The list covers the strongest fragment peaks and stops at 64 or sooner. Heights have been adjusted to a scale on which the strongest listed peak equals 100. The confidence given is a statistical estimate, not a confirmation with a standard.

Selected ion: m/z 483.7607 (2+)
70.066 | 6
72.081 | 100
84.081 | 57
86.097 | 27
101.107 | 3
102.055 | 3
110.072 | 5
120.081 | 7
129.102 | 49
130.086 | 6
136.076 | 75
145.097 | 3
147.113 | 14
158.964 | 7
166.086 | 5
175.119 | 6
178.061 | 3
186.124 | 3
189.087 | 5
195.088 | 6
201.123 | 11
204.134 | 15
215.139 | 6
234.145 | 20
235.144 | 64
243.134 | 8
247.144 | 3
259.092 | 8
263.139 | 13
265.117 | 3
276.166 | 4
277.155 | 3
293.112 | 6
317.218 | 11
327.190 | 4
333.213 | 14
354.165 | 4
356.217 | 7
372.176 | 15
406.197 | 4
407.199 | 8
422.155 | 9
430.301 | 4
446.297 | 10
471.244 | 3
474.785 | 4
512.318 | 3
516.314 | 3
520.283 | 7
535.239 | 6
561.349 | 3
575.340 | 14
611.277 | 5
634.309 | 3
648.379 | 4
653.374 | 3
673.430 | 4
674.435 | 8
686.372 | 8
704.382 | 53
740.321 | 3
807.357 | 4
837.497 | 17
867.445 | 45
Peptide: VYEELVSK (0.99)
Modifications: none | Precursor mass error: -0.1 ppm | Bond coverage: 7 of 7 | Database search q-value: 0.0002 | Species: Candidatus Nitrosocaldus | Measured neutral mass: 965.507 Da | Order not shown by the fragments: none
Assigned peaks: V immonium (72.081); Y immonium (136.076); a2 (235.144); K-NH3 immonium (84.081); y6 (704.382); y1-H2O (129.102); y7 (867.445); L/I immonium (86.097); y2 (234.145); int. EEL (372.176); y5 (575.340); y1 (147.113); y3 (333.213); b2 (263.139); y4 (446.297); int. YEE (422.155); int. EL (243.134); int. EE (259.092); y6-H2O (686.372); int. YE (293.112); y1-NH3 (130.086); int. YEEL (535.239); y4-NH3^2 (215.139); int. EEL-H2O (354.165); int. EELV (471.244); b5 (634.309); K immonium (101.107); E immonium (102.055); int. YE-CO (265.117)

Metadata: The sample originates from Candidatus Nitrosocaldus cavascurensis. Conditions of this sample: material: cell membrane fraction; medium: freshwater medium with 1 mM ammonium chloride and 1 mM pyruvate; setting: bioreactor batch culture at 68 °C, pH 7.0; extract: n-dodecyl-beta-D-maltoside solubilized membrane proteins, blue-native PAGE gel bands. Proteolysis was carried out with trypsin. MS used: Q Exactive HF. Peaks come from MaxQuant's processed lists, in which most multiply charged fragments are given as 1+.